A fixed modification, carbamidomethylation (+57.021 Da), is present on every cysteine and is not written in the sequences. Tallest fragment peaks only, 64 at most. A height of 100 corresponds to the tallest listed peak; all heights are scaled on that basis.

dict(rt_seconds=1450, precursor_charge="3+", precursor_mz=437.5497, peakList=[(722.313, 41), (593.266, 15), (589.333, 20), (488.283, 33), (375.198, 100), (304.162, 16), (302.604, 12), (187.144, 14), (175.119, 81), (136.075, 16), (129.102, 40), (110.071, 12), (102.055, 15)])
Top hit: GREYSETIAER, very strong, 99%
Chemical formula: C54H87N17O21 | Theoretical neutral mass: 1309.6262 Da | Bonds covered: 6 of 10 | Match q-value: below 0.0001 | From protein: ATP-dependent zinc metalloprotease FtsH (ftsH, A0ACD4B7K3) | Precursor neutral mass: 1309.627 Da | Residues whose order the peaks leave open: G1-S5
Marked peaks:
ion	m/z
y1	175.119
y2	304.162
y3	375.198
y4	488.283
y5	589.333
b5	593.266
b6	722.313
Imm-E	102.055
Imm-Y	136.075

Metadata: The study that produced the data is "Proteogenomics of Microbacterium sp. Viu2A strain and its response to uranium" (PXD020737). The biological material was derived from Microbacterium sp. Sample details: strain: Viu2A. enzyme=trypsin. Instrument | Q Exactive HF.